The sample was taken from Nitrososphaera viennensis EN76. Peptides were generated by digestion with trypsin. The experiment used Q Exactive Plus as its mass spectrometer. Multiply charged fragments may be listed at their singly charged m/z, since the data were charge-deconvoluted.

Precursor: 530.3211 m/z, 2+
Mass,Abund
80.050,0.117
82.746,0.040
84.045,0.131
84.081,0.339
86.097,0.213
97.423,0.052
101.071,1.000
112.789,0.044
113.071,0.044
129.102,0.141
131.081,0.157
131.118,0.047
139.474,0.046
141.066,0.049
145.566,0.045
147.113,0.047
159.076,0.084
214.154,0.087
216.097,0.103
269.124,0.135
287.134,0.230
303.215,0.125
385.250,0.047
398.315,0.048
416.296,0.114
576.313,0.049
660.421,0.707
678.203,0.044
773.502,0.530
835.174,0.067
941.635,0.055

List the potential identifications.
1. ASQLMLIRK | 99%

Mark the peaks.
m/z 101.07: imm Q
m/z 660.42: y5
m/z 773.50: y6
m/z 84.08: imm K-NH3
m/z 287.13: b3
m/z 86.10: imm L/I
m/z 131.08: a2
m/z 129.10: y1-H2O
m/z 269.12: b3-H2O
m/z 84.05: imm Q-NH3
m/z 303.22: y2
m/z 416.30: y3
m/z 216.10: int SQ
m/z 159.08: b2
m/z 141.07: b2-H2O
m/z 147.11: y1

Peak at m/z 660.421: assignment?
The peak at m/z 660.421 belongs to y5, i.e. the last 5 residues (MLIRK), charge 1+.

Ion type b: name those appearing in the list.
b2 and b3.

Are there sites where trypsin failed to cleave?
Uncut after R8; total 1.

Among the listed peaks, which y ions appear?
y1, y2, y3, y5 and y6.